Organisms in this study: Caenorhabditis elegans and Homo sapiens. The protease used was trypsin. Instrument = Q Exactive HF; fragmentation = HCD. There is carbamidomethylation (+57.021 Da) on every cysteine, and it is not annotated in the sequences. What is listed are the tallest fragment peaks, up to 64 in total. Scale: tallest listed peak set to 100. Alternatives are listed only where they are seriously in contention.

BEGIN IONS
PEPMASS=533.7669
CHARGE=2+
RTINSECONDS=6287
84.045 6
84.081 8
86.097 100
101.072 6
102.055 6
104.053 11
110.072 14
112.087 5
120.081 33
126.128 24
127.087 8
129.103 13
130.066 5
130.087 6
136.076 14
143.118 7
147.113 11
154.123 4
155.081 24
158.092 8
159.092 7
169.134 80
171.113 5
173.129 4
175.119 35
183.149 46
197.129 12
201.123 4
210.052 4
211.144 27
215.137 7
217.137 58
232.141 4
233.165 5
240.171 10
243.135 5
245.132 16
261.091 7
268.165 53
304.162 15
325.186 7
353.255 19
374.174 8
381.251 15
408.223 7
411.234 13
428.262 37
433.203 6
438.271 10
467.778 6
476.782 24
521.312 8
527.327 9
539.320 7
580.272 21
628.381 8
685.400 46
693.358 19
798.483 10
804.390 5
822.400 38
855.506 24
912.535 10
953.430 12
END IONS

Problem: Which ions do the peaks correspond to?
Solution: 86.097 -> Imm-L/I | 217.137 -> a2 | 822.400 -> y6 | 175.119 -> y1 | 120.081 -> Imm-F | 580.272 -> y4 | 693.358 -> y5 | 245.132 -> b2 | 304.162 -> y2 | 104.053 -> Imm-M | 158.092 -> y1-NH3 | 374.174 -> b3 | 102.055 -> Imm-E | 84.045 -> Imm-E-H2O | 433.203 -> y3 | 112.087 -> Imm-R-NH3 | 804.390 -> y6-H2O

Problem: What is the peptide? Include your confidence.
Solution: {"LMEIFEER": "99%"}